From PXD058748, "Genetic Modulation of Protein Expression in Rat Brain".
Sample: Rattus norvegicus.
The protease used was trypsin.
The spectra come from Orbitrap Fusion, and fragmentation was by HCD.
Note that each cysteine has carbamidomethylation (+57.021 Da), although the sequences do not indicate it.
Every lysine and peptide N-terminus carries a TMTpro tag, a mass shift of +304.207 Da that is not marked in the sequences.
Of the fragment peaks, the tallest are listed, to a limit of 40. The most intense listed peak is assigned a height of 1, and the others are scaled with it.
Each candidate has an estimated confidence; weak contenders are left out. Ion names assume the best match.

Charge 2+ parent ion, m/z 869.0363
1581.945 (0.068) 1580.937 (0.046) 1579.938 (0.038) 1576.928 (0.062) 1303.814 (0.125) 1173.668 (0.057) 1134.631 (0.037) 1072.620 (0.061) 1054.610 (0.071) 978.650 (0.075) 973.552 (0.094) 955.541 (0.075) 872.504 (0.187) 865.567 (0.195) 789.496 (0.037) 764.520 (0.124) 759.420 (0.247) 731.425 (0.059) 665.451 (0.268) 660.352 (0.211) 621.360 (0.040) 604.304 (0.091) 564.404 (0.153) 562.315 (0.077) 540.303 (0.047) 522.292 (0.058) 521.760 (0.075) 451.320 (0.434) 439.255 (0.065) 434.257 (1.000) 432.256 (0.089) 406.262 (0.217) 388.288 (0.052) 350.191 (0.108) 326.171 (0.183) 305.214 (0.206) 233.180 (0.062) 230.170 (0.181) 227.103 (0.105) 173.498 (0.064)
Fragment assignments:
227.10 int. PE
305.21 whole tag
326.17 int. PEV
406.26 a1
434.26 b1
439.26 int. PEVI
451.32 y1
540.30 int. PEVIT
564.40 y2
660.35 b3
665.45 y3
731.43 a4
759.42 b4
764.52 y4
865.57 y5
872.50 b5
955.54 b6-H2O
973.55 b6
978.65 y6
1054.61 b7-H2O
1072.62 b7
1173.67 b8
1303.81 y9
Possible identities: {"EPEVITVTLK": "secure, 99%"}
Molecular formula: C67[13C]14H139N13[15N]4O23 | Calculated mass: 1736.0581 Da | Precursor error: -0.0 ppm | Cleavages seen: 8 of 9 | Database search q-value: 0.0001 | Precursor neutral mass: 1736.058 Da | Order not shown by the fragments: P2-E3